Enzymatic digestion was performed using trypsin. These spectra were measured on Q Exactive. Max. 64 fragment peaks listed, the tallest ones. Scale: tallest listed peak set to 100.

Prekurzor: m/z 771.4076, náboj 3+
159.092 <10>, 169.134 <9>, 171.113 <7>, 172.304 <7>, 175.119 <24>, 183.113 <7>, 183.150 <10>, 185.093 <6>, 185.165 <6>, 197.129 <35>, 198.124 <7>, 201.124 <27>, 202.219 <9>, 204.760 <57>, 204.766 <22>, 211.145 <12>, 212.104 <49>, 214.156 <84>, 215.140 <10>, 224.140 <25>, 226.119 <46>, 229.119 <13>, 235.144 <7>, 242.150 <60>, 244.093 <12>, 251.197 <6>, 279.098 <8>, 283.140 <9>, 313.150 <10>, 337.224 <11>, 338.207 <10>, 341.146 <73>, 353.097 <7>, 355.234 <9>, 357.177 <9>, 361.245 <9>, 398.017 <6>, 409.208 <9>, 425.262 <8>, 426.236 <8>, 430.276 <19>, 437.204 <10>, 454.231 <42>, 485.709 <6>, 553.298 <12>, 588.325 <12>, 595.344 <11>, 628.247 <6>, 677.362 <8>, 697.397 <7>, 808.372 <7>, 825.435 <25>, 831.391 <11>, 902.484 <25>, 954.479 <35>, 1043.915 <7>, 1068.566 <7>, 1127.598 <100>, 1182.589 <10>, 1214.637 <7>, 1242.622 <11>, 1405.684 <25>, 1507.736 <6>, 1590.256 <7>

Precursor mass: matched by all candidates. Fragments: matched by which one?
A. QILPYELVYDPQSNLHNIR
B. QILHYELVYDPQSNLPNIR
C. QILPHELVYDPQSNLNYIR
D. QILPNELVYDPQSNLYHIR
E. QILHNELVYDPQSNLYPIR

D fits best. Matched b and y ions per candidate: 3 for A, 3 for B, 3 for C, 9 for D and 3 for E.

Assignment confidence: high, 99%
Fragment assignments: 175.119 is y1 +R | 425.262 is y3 +HI | 588.325 is y4 +Y | 902.484 is y7 +SNL | 1127.598 is y9 +PQ | 1242.622 is y10 +D | 1405.684 is y11 +Y | 242.150 is b2 +QI | 355.234 is b3 +L | 224.140 is b2-H2O | 337.224 is b3-H2O | 338.207 is b3-NH3 | 677.362 is b6-H2O | 214.156 is a2 | 313.150 is int. PQS | 341.146 is int. PNE | 357.177 is int. NEL | 454.231 is int. LPNE | 553.298 is int. PNELV